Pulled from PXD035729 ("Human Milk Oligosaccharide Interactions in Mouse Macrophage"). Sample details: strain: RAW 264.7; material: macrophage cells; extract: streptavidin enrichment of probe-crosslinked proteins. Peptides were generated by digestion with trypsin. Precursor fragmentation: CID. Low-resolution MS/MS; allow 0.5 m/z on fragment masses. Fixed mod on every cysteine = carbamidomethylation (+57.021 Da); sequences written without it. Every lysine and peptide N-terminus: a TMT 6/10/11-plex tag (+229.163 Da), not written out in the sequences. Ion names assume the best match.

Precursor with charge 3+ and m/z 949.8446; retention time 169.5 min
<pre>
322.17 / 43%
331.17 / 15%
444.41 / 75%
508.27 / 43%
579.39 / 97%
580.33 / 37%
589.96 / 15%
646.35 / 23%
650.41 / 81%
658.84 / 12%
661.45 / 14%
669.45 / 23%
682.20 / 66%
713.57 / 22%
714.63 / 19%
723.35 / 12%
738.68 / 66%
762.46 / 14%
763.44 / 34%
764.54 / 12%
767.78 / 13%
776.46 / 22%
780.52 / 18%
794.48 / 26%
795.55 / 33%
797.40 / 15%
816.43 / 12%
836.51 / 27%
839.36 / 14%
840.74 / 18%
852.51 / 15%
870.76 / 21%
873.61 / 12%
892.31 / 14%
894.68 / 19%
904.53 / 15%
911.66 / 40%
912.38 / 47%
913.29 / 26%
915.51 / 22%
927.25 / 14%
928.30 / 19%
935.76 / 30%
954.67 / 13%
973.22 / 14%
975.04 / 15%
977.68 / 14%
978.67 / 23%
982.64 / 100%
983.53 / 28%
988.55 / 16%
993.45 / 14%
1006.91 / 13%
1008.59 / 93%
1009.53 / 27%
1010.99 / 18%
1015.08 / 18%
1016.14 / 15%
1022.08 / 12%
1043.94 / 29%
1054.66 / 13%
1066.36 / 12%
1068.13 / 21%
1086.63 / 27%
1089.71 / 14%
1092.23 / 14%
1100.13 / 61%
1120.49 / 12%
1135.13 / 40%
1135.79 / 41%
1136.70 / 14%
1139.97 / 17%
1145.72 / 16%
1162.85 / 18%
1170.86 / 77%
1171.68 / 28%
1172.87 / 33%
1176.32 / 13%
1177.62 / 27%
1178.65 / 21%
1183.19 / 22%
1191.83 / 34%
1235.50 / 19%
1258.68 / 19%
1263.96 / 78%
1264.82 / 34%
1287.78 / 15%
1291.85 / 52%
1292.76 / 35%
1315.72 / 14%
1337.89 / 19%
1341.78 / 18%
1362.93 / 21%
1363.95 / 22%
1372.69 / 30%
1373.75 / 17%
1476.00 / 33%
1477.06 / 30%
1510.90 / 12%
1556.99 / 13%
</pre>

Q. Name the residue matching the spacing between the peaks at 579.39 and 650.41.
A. Peak-to-peak difference 71.02; matches alanine (A), residue mass 71.04.

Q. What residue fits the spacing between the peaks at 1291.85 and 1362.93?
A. The two peaks differ by 71.08; this matches alanine (A), residue mass 71.04.

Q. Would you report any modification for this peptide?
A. Modifications to report: none.

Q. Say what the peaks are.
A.
mz,ion
322.17,y2
508.27,y3
579.39,y4
650.41,y5
763.44,y6
894.68,y7
1008.59,y9
1171.68,y10
1258.68,y11
1315.72,y12
1372.69,y13
1556.99,y15
444.41,b2
669.45,b5
982.64,b8
1291.85,b11
1362.93,b12
1476.00,b13
738.68,b13++
795.55,b15++
977.68,b19++
1135.13,b22++
1170.86,b23++
1263.96,b24++
780.52,b6-NH3
836.51,b7-H2O
911.66,b17-H2O++
954.67,a8
580.33,y4 isotope
764.54,y6 isotope
983.53,b8 isotope
1009.53,y9 isotope
1292.76,b11 isotope
1363.95,b12 isotope
1373.75,y13 isotope
1477.06,b13 isotope

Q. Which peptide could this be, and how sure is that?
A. TIPGAQGQPVIAIGGSYGGMLAAWFR (near certain)

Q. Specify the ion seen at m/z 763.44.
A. The annotation at m/z 763.44 is y6, which stands for the last 6 residues (LAAWFR), charge 1+.

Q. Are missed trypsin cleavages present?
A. No missed sites.

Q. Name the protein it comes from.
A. Lysosomal Pro-X carboxypeptidase (Prcp, Q7TMR0), residues 162 to 187.

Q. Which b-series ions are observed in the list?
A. b2, b5, b8, b11, b12, b13, b15, b19, b22, b23 and b24.